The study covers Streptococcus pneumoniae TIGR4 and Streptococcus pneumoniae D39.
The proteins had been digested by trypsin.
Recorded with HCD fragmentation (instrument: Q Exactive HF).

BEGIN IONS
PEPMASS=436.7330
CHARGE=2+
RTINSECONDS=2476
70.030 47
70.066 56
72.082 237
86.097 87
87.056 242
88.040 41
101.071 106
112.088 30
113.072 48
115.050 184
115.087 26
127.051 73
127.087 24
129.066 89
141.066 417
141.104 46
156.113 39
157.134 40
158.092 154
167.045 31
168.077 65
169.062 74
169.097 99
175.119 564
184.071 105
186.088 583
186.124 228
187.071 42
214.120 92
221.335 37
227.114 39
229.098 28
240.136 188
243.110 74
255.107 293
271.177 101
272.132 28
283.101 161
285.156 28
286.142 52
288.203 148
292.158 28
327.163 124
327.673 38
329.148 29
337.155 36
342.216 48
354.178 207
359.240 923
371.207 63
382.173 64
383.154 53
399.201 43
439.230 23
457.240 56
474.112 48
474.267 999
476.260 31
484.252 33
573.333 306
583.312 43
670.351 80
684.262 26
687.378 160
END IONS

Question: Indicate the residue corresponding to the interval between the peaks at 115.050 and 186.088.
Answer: That is a gap of 71.038, so it matches alanine (A) (residue mass 71.037).

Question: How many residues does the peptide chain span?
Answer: The peptide has 9 residues.

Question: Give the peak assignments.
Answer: y(1) +R 175.12; y(2) +L 288.20; y(3) +A 359.24; y(4) +D 474.27; y(5) +V 573.33; y(6) +N 687.38; b(2) +GG 115.05; b(3) +A 186.09; b(5) +NV 399.20; y(2)-NH3 271.18; y(3)-NH3 342.22; y(4)-NH3 457.24; y(6)-NH3 670.35; b(3)-H2O 168.08; b(4)-NH3 283.10; b(5)-NH3 382.17; a(2) 87.06; a(3) 158.09; internal GA-CO 101.07; internal GA 129.07; internal NV-CO 186.12; internal DA 187.07; internal NV 214.12; internal GAN 243.11; internal ANV 285.16; internal VDA 286.14; internal NVD 329.15; Imm-V 72.08; Imm-L/I 86.10; Imm-D 88.04; Imm-R-NH3 112.09

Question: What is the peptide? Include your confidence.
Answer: GGANVDALR
Confidence: 99%
Other candidates: none

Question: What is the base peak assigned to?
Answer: Ion: y(4). m/z: 474.267. Corresponds to the last 4 residues (DALR), charge 1+.